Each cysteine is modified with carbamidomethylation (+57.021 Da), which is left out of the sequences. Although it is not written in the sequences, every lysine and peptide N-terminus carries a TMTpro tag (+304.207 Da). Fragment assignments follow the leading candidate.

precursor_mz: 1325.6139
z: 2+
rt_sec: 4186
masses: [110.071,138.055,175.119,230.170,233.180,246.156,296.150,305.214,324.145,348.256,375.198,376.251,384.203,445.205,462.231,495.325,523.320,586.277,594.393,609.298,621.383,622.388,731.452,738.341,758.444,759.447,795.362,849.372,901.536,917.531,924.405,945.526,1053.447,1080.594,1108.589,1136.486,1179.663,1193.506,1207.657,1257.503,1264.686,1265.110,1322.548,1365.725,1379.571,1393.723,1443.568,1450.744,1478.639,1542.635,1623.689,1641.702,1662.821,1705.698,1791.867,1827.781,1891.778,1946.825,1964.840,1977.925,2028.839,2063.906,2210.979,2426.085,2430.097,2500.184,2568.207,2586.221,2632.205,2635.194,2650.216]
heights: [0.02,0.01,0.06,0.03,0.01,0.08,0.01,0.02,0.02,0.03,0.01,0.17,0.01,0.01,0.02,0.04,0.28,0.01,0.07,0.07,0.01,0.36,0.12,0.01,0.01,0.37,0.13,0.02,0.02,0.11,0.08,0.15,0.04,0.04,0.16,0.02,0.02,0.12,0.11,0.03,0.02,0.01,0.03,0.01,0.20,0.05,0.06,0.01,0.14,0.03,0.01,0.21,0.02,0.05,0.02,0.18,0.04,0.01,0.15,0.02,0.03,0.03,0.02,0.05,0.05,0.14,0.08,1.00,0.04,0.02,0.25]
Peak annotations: 175.12 [y1], 246.16 [y2], 375.20 [y3], 462.23 [y4], 609.30 [y5], 738.34 [y6], 795.36 [y7], 924.41 [y8], 1053.45 [y9], 1257.50 [y11], 1443.57 [y13], 1542.64 [y14], 1705.70 [y15], 1891.78 [y16], 2028.84 [y17], 376.25 [b1], 523.32 [b2], 622.39 [b3], 759.45 [b4], 945.53 [b5], 1108.59 [b6], 1207.66 [b7], 1264.69 [b8], 1393.72 [b9], 1450.74 [b10], 445.21 [y4-NH3], 1136.49 [y10-CH4SO], 1193.51 [y11-CH4SO], 1322.55 [y12-CH4SO], 1379.57 [y13-CH4SO], 1478.64 [y14-CH4SO], 1641.70 [y15-CH4SO], 1827.78 [y16-CH4SO], 1964.84 [y17-CH4SO], 2063.91 [y18-CH4SO], 2210.98 [y19-CH4SO], 1662.82 [b12-CH4SO], 1791.87 [b13-CH4SO], 1977.93 [b15-CH4SO], 348.26 [a1], 495.33 [a2], 594.39 [a3], 731.45 [a4], 917.53 [a5], 1080.59 [a6], 1179.66 [a7], 1365.73 [a9], 2650.22 [precursor], 296.15 [int(HW-CO)], 324.15 [int(HW)], 384.20 [int(FVH)], 586.28 [int(VHWY)], 110.07 [H immonium], 305.21 [intact tag]
Proposed peptide: AFVHWYVGEGM(ox)EEGEFSEAR 99%
Modified residues: oxidation on M11 | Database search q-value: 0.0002 | Neutral mass: 2649.213 Da

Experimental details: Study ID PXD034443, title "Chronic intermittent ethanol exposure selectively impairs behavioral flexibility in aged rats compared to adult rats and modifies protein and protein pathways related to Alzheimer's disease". The sample originates from Rattus norvegicus. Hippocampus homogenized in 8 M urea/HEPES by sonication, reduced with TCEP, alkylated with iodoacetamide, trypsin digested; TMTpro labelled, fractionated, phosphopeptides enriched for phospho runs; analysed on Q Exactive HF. Sample details: material: hippocampus; time: aged (70 weeks old at start); tmt mix: ethanol gavage and water gavage rats; fraction: 23. Enzyme used for proteolysis: trypsin. The spectra were recorded on Q Exactive HF.